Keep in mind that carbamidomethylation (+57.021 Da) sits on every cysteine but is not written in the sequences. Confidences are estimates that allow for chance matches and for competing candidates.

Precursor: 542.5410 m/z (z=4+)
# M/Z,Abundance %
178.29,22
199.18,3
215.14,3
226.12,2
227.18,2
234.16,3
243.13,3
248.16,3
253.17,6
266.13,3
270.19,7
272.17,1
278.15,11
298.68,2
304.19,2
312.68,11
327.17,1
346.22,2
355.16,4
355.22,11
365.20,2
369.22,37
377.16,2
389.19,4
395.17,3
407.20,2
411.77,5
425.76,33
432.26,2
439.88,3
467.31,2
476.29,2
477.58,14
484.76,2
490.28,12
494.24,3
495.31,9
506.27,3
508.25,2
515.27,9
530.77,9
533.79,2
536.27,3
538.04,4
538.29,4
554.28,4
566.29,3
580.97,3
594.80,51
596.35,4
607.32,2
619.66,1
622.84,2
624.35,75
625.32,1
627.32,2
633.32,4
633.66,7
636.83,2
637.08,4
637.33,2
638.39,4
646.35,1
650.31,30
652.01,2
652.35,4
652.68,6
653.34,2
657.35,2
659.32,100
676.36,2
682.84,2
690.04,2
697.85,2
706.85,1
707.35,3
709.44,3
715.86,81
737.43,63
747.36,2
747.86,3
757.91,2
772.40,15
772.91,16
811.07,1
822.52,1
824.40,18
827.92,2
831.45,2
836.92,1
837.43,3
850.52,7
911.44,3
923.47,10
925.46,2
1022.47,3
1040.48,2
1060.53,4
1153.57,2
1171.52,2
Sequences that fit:
1) LRPGAELLEGAHVGNFVEMK 99%
Calculated mass: 2166.1256 Da
Error: +4.3 ppm
Share of listed intensity explained: 85%
Protein match: Bifunctional protein GlmU (glmU, P0ACC8)
Organism: Escherichia coli
Precursor neutral mass: 2166.135 Da
Order taken from the database: L1-R2, P3-A5, G14-N15, M19-K20
Peak identities: 199.18 = internal-LL-CO, 215.14 = internal-EL-CO, 226.12 = internal-PGA, 227.18 = internal-LL, 243.13 = internal-EL, 248.16 = b5++, 253.17 = b2-NH3+, 266.13 = internal-GAH, 270.19 = b2+, 278.15 = y2+, 312.68 = b6++, 327.17 = y5++, 355.16 = internal-PGAE, 365.20 = internal-GAHV, 369.22 = b7++, 389.19 = y3-H2O+, 395.17 = internal-EGAH, 407.20 = y3+, 425.76 = b8++, 439.88 = y12+++, 467.31 = a5+, 477.58 = y13+++, 490.28 = b9++, 495.31 = b5+, 506.27 = y4+, 515.27 = y14+++, 530.77 = y9++, 538.04 = precursor-H2O++++, 538.29 = precursor-NH3++++, 566.29 = y10++, 594.80 = y11++, 596.35 = a6+, 607.32 = b6-NH3+, 622.84 = b12++, 624.35 = b6+, 633.32 = y18+++, 633.66 = y18+++ M+1, 650.31 = y12-H2O++, 653.34 = y5+, 659.32 = y12++, 706.85 = y13-H2O++, 707.35 = y13-NH3++, 709.44 = a7+, 715.86 = y13++, 737.43 = b7+, 757.91 = b15++, 772.40 = y14++, 772.91 = y14++ M+1, 822.52 = a8+, 824.40 = y7+, 827.92 = y15-H2O++, 831.45 = b16++, 836.92 = y15++, 837.43 = y15++ M+1, 850.52 = b8+, 923.47 = y8+, 1060.53 = y9+

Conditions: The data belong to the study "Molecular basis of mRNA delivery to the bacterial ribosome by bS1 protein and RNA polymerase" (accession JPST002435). Taxon: Escherichia coli. Sample conditions: fraction: peptide SEC fraction 7. Peptides were produced with trypsin as the protease. Run on Orbitrap Fusion Lumos, fragmented with HCD.